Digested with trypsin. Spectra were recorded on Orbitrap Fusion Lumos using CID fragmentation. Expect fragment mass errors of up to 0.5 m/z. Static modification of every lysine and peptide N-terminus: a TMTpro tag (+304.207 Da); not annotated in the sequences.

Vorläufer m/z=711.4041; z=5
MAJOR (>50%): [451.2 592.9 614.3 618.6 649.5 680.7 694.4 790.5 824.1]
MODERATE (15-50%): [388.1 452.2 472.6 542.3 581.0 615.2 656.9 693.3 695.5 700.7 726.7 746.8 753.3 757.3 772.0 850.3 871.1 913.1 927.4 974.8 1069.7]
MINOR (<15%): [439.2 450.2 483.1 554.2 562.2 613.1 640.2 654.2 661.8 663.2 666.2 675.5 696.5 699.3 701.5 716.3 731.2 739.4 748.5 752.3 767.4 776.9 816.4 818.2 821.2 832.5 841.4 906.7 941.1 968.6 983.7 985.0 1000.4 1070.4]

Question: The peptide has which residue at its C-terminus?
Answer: K (lysine).

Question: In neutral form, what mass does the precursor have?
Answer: Take the m/z, subtract 1.00728, multiply what remains by 5, and you get 3551.984 Da.

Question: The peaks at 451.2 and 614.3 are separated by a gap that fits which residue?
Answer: Delta = 163.1; match: tyrosine (Y) (residue mass 163.1).

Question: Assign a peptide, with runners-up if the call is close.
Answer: TFTVTEKPEVIDASELTPAVTTYK (99%)

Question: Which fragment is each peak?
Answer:
- 451.2: y1 +K
- 614.3: y2 +Y
- 816.4: y4 +TT
- 542.3: y7^2+ +PAV
- 592.9: y8^2+ +T
- 649.5: y9^2+ +L
- 850.3: y13^2+
- 1069.7: y17^2+
- 654.2: b3 +TFT
- 753.3: b4 +V
- 871.1: b10^2+
- 927.4: b11^2+ +I
- 985.0: b12^2+ +D
- 757.3: y11^2+ or b8^2+
- 452.2: y1 13C
- 615.2: y2 13C

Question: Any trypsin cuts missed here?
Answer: No missed sites.

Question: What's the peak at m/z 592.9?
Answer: m/z 592.9, ion y8^2+, the last 8 residues (TPAVTTYK), charge 2+.

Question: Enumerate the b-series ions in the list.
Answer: b3, b4, b10, b11 and b12.

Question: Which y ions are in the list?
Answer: y1, y2, y4, y7, y8, y9, y13 and y17.